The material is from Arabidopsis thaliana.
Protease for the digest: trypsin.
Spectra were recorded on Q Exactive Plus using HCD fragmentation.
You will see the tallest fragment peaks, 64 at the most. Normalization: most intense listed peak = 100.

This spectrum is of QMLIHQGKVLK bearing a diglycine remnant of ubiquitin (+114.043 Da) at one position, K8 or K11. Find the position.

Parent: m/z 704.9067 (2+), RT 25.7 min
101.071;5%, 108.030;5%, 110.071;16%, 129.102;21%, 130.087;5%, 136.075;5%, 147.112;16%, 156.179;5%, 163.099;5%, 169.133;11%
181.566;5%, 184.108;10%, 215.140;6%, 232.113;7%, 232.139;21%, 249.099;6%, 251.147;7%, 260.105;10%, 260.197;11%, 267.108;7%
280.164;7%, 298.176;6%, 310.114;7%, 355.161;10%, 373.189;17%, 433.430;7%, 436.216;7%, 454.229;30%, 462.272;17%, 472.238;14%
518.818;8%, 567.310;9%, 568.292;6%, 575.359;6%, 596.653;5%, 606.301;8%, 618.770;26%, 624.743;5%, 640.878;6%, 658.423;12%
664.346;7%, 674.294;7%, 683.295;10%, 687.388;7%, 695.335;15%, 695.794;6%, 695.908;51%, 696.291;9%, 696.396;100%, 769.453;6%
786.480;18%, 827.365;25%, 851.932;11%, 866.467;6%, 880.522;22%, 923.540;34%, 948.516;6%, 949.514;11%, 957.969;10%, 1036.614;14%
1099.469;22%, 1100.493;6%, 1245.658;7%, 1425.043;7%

Site: K8. Peptide: QMLIHQGK[GG]VLK. Modification at K8 explains y(1) at 147.112 and y(2) at 260.197; modification at K11 does not.

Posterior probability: 0.99
Peak assignments:
101.071	a(1)
110.071	imm. H
129.102	y(1)-H2O
130.087	y(1)-NH3
147.112	y(1)
232.113	a(2)
260.105	b(2)
260.197	y(2)
373.189	b(3)
462.272	y(7)++
518.818	y(8)++
575.359	y(9)++
606.301	b(5)-NH3
640.878	y(10)++
658.423	y(5)
695.908	precursor-H2O++
696.396	precursor-NH3++
769.453	y(6)-NH3
786.480	y(6)
923.540	y(7)
1036.614	y(8)